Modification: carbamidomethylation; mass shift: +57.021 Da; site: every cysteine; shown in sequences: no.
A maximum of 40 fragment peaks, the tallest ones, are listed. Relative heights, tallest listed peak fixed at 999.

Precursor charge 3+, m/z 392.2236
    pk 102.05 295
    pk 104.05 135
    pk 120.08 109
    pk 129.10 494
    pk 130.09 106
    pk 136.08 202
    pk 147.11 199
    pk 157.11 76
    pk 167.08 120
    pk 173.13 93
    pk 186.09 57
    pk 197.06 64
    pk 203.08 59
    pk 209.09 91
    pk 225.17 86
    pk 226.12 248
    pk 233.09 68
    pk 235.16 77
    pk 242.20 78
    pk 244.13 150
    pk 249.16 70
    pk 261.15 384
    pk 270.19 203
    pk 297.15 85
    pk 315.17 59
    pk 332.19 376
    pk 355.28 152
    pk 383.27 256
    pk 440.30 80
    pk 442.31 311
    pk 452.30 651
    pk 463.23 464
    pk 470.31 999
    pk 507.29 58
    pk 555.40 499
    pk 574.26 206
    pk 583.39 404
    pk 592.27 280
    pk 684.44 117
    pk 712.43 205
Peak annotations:
immonium E	102.05
immonium M	104.05
y1-H2O	129.10
y1-NH3	130.09
y1	147.11
int AN	186.09
int MA	203.08
a2	242.20
y2-NH3	244.13
y2	261.15
b2	270.19
y3-NH3	315.17
y3	332.19
a3	355.28
b3	383.27
a4	442.31
b4-H2O	452.30
y4	463.23
b4	470.31
a5	555.40
y5-H2O	574.26
b5	583.39
y5	592.27
a6	684.44
b6	712.43
Peptide: RLLSLEMANK, high
Formula: C50H91N15O15S | Monoisotopic mass: 1173.6540 Da | Mass error: -4.3 ppm | Backbone bonds with an ion: 8 of 9 | Source protein: Small ribosomal subunit protein uS15m (MRPS15, P82914)

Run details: Sample organism: Homo sapiens. Conditions of this sample: strain: HEK293; material: cells; extract: total proteome; method: SILAC labelling; fraction: 11. Enzyme: trypsin. The experiment used HCD for fragmentation.